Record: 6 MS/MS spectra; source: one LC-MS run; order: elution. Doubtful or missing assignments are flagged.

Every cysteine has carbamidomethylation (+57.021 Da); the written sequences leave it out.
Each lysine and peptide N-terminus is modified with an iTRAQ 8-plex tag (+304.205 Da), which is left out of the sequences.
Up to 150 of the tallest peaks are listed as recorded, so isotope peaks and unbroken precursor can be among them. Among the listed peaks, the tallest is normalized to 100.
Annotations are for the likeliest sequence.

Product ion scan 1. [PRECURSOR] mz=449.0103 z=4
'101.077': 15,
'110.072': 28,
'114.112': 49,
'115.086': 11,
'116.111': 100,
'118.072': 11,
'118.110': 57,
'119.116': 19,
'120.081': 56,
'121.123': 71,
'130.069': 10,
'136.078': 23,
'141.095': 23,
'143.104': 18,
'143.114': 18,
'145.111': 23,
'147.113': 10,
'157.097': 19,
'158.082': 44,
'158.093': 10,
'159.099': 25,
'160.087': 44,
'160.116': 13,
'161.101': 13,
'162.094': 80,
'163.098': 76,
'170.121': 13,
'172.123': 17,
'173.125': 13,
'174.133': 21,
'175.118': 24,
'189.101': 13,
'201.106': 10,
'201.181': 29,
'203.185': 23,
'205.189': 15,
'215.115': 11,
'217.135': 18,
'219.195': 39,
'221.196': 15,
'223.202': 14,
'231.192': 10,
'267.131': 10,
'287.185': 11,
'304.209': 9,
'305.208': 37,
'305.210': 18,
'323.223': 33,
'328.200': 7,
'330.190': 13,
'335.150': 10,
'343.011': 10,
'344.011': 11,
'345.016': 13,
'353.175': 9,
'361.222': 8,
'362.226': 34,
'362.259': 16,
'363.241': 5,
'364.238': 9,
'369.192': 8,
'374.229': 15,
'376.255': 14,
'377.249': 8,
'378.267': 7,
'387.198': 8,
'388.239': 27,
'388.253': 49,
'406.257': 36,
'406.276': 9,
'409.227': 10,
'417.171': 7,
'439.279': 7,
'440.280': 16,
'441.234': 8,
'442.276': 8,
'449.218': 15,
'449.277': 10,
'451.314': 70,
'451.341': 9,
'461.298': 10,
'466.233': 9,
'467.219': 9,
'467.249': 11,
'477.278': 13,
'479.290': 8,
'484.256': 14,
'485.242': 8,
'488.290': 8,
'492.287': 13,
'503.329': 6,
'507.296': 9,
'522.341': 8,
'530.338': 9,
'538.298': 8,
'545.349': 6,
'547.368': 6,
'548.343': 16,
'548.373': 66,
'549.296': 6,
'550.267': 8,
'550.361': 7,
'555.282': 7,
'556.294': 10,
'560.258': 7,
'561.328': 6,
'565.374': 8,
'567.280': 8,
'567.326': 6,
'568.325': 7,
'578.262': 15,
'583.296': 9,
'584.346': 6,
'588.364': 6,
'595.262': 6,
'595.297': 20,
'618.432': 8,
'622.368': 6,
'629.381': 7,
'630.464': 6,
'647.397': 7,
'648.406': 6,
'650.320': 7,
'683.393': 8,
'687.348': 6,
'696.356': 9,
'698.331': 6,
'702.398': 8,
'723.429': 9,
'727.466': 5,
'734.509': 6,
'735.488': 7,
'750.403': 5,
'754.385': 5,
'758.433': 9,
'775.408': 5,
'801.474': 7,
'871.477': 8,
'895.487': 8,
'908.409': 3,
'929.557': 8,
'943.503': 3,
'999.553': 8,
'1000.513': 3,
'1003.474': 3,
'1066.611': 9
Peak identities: no assignments
What it could be: no reliable match

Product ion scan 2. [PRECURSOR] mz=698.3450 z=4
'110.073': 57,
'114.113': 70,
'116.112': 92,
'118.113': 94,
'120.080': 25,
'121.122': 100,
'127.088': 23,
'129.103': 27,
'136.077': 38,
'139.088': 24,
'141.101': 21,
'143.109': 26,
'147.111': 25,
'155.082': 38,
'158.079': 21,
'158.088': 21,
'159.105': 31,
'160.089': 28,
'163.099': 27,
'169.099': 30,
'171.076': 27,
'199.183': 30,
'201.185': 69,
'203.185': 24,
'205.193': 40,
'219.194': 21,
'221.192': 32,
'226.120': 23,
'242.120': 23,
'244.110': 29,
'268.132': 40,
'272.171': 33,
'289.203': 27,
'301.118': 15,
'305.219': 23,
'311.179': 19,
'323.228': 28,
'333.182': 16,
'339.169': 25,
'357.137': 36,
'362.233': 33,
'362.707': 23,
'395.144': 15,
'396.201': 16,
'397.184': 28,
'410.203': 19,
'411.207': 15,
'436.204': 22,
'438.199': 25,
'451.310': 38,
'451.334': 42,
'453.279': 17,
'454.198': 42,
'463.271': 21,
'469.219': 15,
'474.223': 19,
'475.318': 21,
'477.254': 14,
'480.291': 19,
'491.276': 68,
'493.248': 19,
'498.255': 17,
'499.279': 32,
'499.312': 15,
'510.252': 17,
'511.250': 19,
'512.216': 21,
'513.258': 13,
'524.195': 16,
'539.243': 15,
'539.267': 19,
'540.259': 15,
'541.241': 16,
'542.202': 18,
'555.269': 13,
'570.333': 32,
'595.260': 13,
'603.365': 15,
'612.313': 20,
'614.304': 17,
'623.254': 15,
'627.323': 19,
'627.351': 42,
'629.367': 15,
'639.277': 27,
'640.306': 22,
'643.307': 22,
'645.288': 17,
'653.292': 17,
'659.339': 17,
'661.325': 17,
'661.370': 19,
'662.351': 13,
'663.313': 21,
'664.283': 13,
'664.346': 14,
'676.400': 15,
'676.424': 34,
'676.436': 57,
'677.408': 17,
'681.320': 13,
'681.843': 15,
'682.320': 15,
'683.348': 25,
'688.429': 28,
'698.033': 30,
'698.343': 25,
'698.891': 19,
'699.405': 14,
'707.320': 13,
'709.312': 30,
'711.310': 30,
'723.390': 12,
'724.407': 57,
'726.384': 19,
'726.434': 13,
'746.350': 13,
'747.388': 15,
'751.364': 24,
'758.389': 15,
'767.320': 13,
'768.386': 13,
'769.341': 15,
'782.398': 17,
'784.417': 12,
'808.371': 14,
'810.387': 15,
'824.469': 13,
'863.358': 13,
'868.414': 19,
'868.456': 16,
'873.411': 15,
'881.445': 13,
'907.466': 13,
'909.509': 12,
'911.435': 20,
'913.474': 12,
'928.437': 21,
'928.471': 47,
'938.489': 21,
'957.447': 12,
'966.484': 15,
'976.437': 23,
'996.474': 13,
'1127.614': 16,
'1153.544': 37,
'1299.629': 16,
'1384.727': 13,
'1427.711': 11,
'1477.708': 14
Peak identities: no assignments
What it could be: not identified

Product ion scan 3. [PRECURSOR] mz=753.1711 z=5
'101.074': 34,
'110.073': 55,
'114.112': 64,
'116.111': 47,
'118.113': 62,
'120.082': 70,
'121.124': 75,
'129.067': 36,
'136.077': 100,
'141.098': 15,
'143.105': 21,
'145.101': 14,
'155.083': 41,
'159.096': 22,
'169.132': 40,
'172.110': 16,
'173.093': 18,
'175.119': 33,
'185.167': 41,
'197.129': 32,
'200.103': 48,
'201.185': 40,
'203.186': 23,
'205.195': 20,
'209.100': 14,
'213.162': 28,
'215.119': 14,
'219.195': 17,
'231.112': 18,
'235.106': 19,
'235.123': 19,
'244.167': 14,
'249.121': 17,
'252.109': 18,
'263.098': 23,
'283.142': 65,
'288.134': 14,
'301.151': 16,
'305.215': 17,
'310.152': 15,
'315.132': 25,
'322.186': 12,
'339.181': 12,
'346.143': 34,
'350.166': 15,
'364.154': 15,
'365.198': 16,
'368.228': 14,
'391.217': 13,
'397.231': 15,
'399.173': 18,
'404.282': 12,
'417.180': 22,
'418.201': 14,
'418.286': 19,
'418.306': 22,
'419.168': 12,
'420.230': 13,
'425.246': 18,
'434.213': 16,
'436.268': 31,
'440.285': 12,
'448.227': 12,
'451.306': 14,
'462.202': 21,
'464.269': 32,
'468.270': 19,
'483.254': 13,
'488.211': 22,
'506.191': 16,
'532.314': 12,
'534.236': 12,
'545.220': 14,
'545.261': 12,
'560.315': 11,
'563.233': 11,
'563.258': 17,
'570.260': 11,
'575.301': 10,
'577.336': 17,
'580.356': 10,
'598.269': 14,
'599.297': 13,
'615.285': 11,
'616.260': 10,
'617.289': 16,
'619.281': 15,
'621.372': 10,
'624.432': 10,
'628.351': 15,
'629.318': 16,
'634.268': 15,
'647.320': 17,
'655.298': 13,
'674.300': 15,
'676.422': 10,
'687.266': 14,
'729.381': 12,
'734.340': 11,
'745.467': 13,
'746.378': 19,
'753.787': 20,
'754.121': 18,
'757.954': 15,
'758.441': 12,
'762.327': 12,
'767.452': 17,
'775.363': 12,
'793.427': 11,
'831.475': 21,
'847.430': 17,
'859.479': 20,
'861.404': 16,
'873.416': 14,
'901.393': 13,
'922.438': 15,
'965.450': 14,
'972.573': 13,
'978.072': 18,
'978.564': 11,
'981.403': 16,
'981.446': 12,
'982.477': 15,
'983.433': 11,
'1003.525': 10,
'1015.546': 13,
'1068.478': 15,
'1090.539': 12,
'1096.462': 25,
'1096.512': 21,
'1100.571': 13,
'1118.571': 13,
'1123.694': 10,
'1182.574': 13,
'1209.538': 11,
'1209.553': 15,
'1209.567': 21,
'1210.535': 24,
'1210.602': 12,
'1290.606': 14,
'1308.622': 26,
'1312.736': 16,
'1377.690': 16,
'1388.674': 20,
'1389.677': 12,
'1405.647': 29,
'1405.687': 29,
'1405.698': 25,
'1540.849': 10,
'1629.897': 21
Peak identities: no assignments
What it could be: not identified

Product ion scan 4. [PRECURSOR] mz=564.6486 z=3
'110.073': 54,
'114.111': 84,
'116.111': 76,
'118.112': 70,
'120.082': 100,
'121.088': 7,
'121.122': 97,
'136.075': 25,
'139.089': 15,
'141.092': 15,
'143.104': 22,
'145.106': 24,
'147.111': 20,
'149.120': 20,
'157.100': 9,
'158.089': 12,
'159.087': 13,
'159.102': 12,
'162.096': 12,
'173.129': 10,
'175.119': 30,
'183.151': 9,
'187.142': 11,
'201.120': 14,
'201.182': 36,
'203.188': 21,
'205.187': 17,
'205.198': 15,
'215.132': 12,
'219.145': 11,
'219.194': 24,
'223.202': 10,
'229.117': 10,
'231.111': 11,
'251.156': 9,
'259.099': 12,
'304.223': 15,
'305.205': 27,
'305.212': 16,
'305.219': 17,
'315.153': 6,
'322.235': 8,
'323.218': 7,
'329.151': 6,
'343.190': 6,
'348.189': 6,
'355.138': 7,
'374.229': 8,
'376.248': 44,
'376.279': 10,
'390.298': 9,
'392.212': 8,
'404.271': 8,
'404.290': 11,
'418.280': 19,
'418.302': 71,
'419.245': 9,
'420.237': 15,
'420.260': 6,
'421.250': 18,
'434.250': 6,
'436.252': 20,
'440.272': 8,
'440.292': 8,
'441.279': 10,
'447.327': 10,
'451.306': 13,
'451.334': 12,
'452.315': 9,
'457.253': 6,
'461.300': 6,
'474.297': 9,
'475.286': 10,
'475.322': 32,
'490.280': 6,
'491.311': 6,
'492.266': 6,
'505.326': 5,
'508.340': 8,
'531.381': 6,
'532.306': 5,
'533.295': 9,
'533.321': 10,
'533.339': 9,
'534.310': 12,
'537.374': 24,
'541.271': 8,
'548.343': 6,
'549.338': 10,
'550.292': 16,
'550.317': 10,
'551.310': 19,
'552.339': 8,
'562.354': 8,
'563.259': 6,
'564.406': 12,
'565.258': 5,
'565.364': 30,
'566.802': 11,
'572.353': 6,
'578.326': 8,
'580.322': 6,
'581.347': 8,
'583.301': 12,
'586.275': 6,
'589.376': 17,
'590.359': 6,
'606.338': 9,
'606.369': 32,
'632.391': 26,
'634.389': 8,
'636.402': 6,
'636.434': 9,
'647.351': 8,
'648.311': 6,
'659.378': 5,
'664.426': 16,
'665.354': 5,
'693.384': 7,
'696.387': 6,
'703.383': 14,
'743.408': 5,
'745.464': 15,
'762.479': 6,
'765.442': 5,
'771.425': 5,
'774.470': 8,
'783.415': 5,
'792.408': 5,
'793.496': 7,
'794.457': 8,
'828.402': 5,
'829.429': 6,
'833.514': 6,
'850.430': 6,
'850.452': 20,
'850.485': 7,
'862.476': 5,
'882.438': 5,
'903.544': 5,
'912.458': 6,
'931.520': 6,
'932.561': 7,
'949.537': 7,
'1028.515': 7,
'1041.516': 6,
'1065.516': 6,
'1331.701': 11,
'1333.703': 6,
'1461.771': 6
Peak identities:
imm. H 110.073
reporter ion 114.111
reporter ion 116.111
reporter ion 118.112
reporter ion 121.122
y1 175.119
cleaved tag 305.212
y5-H2O++ 343.190
b1 376.248
a2 447.327
y3-NH3 457.253
b2 475.322
b3 606.369
y5 703.383
b4 743.408
y6 850.452
y7-H2O 931.520
y7 949.537
What it could be: {"AVMHVFTQWLR": "85%"}
Calculated monoisotopic mass: 1690.9284 Da
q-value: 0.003
Residues whose order the peaks leave open: T7-L10

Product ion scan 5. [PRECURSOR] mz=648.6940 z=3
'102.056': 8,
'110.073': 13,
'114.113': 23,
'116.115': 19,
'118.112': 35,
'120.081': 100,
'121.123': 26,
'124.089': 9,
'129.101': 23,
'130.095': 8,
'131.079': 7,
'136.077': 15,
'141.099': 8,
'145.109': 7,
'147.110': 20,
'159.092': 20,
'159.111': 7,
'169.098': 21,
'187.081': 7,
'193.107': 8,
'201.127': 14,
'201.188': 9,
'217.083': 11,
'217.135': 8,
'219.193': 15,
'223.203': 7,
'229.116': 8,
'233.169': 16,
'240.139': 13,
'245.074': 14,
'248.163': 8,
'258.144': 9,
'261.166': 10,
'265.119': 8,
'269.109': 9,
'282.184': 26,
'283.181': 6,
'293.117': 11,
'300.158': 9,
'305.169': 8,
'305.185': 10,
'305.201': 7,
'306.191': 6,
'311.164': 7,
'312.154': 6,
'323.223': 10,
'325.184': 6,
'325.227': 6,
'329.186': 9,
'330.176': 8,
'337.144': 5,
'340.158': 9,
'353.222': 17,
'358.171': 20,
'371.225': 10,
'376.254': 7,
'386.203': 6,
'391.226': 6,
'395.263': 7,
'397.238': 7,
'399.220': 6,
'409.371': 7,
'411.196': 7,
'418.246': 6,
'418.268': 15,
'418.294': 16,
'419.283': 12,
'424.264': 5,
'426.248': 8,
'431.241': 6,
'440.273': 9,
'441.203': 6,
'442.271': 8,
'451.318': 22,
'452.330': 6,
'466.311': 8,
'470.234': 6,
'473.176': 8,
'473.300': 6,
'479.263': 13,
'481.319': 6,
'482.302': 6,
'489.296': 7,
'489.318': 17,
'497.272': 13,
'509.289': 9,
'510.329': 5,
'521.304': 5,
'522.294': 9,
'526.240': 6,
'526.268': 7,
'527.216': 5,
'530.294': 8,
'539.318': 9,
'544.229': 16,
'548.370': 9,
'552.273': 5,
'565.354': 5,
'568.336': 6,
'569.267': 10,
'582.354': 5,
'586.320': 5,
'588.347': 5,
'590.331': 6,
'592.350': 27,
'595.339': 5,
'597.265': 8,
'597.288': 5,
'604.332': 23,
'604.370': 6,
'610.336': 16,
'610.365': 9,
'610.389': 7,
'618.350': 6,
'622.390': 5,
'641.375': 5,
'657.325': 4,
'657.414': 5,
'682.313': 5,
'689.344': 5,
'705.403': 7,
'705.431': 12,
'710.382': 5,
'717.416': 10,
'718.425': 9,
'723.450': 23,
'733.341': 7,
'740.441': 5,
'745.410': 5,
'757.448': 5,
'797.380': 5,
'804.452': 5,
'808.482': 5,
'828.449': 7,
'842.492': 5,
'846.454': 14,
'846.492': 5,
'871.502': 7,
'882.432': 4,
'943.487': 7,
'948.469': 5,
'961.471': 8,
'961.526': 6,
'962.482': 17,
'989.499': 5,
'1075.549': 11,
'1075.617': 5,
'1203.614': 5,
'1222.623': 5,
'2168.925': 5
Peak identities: no assignments
What it could be: unassigned

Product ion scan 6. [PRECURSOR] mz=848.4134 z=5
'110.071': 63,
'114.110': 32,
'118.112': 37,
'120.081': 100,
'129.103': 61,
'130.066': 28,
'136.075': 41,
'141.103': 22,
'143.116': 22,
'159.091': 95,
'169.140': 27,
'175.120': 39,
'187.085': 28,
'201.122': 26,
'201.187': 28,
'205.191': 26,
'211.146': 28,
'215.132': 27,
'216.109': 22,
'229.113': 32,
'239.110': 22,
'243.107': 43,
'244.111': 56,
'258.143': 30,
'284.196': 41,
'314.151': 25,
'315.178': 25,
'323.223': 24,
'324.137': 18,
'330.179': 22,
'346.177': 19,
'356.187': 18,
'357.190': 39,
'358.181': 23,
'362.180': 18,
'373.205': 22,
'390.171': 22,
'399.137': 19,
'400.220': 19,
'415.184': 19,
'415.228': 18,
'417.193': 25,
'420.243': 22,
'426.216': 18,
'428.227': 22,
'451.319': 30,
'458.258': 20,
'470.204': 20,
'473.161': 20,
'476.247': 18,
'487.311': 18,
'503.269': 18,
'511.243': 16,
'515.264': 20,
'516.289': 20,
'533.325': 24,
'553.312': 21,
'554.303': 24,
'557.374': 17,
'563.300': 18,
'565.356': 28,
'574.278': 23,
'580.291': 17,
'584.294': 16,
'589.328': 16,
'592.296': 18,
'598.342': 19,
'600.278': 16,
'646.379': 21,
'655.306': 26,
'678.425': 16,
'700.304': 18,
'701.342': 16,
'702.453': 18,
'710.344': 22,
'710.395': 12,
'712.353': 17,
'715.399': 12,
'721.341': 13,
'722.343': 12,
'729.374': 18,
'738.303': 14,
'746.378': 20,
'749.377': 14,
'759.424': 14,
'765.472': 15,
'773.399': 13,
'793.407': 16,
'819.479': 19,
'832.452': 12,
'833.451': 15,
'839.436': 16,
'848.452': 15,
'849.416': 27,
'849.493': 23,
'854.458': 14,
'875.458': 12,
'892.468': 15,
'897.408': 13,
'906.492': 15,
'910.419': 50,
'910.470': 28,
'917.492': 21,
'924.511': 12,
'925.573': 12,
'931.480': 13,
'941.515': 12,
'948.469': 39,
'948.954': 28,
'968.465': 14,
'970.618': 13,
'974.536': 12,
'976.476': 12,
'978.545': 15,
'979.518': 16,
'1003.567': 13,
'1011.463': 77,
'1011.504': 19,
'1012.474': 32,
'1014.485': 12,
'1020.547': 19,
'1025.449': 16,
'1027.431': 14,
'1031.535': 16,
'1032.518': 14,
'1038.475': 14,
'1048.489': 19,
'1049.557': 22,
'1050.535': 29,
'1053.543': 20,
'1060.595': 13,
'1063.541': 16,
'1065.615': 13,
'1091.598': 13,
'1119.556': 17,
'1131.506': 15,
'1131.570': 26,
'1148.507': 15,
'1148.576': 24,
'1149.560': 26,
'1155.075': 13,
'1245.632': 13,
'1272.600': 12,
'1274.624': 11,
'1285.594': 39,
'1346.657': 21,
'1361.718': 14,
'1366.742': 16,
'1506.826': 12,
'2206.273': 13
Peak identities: no assignments
What it could be: no peptide assigned

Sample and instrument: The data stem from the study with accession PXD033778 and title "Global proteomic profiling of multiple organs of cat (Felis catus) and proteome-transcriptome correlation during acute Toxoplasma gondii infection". Derived from Felis catus. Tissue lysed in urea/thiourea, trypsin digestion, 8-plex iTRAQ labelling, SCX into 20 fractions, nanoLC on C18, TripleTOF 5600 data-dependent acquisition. The sample: time: 7 days post-infection. Digestion of the proteins employed trypsin. Instrument for these spectra: TripleTOF 5600.